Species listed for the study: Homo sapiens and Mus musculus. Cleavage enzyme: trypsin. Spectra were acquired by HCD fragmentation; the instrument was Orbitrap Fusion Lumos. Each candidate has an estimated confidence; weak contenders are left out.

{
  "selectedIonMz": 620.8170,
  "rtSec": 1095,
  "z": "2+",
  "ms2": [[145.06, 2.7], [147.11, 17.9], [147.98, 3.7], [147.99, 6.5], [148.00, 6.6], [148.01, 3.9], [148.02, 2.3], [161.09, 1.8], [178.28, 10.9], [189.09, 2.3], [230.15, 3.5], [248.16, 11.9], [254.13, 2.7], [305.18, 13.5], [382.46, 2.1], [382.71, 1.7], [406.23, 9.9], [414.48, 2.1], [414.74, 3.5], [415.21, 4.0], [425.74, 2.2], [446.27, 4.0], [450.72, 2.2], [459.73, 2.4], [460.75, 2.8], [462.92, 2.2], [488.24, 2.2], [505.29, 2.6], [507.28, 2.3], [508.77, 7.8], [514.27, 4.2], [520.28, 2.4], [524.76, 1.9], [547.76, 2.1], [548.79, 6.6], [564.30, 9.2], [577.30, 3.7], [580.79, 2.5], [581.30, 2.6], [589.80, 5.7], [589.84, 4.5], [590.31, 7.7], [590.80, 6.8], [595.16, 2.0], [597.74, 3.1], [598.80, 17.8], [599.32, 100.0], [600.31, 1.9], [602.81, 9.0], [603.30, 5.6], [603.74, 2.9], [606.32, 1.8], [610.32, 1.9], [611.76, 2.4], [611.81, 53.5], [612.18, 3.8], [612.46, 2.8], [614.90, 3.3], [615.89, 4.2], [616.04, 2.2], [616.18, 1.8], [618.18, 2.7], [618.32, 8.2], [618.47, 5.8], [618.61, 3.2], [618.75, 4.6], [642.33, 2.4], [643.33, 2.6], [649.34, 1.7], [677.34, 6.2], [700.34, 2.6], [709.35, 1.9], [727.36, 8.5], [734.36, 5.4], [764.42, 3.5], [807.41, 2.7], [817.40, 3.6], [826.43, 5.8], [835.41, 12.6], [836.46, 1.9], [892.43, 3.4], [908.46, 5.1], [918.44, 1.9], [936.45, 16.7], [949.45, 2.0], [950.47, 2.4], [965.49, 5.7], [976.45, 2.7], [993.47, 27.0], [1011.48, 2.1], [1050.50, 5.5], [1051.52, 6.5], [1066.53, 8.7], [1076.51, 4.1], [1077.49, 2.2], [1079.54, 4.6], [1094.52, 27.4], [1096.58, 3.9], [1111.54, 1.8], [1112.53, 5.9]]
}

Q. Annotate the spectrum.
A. 147.11 -> y1, 248.16 -> y2, 305.18 -> y3, 406.23 -> y4, 507.28 -> y5, 564.30 -> y6, 727.36 -> y7, 826.43 -> y8, 520.28 -> y10²⁺, 1096.58 -> y11, 548.79 -> y11²⁺, 145.06 -> b1, 415.21 -> b4, 514.27 -> b5, 677.34 -> b6, 734.36 -> b7, 835.41 -> b8, 936.45 -> b9, 993.47 -> b10, 1094.52 -> b11, 547.76 -> b11²⁺, 230.15 -> y2-H2O, 709.35 -> y7-H2O, 1079.54 -> y11-NH3, 817.40 -> b8-H2O, 918.44 -> b9-H2O, 459.73 -> b9-H2O²⁺, 976.45 -> b10-NH3, 488.24 -> b10-H2O²⁺, 1076.51 -> b11-H2O, 1077.49 -> b11-NH3, 649.34 -> a6, 807.41 -> a8, 908.46 -> a9, 1066.53 -> a11, 611.81 -> prec-H2O²⁺

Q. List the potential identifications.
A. (carb)-TGGRVYGTTGTK [very likely]

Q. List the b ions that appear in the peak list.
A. b1, b4, b5, b6, b7, b8, b9, b10 and b11.